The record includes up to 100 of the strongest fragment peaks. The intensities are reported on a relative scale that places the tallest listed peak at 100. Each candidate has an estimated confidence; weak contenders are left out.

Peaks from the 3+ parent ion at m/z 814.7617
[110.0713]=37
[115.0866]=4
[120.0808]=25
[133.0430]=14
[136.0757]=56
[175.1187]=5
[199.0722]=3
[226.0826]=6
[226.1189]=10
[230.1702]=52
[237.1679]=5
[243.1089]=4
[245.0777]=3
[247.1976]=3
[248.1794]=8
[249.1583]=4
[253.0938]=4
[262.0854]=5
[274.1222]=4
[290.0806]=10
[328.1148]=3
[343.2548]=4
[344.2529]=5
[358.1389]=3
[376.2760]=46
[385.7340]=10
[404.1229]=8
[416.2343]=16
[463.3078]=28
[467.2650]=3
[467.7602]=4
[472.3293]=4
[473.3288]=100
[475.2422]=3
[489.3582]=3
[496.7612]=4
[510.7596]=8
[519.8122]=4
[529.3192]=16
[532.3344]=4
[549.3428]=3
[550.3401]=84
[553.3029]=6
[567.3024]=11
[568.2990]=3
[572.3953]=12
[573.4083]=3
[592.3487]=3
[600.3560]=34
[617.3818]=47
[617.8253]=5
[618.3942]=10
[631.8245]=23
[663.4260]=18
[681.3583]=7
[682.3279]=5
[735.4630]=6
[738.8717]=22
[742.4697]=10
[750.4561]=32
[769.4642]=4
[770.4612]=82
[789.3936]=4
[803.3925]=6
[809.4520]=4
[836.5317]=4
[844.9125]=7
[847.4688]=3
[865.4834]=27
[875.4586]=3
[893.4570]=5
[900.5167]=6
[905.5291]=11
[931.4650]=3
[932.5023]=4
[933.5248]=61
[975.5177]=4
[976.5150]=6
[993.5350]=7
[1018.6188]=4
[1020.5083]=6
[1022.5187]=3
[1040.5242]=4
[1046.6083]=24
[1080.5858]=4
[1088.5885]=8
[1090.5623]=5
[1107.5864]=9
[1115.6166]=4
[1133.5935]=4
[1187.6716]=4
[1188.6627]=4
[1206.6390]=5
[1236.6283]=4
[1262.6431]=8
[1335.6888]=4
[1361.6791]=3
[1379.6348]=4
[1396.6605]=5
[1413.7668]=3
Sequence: [+229.1629]-ADLAK[+42.0106]YIC[+57.0215]ENQDSISSK[+229.1629]
Confidence: good
Also possible: none
Modified residues: a TMT 6/10/11-plex tag on the N-terminus, acetylation on K5, carbamidomethylation on C8 and a TMT 6/10/11-plex tag on K17; Explained intensity: 58%; Bonds covered: 15 of 16; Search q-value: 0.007; Protein match: Albumin (ALB, P02768); Protein's organism: Homo sapiens; Order not shown by the fragments: A1-D2
Peaks accounted for:
* 376.2760 = y1
* 463.3078 = y2
* 550.3401 = y3
* 663.4260 = y4
* 750.4561 = y5
* 865.4834 = y6
* 993.5350 = y7
* 1107.5864 = y8
* 1236.6283 = y9
* 1396.6605 = y10
* 416.2343 = b2
* 529.3192 = b3
* 600.3560 = b4
* 770.4612 = b5
* 385.7340 = b5^2
* 933.5248 = b6
* 467.2650 = b6^2
* 1046.6083 = b7
* 1206.6390 = b8
* 1335.6888 = b9
* 789.3936 = b11^2
* 532.3344 = y3-H2O
* 847.4688 = y6-H2O
* 976.5150 = y7-NH3
* 1090.5623 = y8-NH3
* 1379.6348 = y10-NH3
* 742.4697 = a5
* 905.5291 = a6
* 1018.6188 = a7
* 243.1089 = int NQ
* 262.0854 = int C[+57.0215]E-CO
* 274.1222 = int IC[+57.0215]
* 290.0806 = int C[+57.0215]E
* 358.1389 = int NQD
* 404.1229 = int C[+57.0215]EN
* 133.0430 = imm. C(cam)
* 136.0757 = imm. Y
* 230.1702 = whole tag

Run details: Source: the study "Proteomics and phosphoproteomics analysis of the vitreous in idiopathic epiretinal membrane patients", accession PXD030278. The sample was taken from Homo sapiens. Proteins were cut into peptides with trypsin. Instrument: Orbitrap Exploris 480, HCD.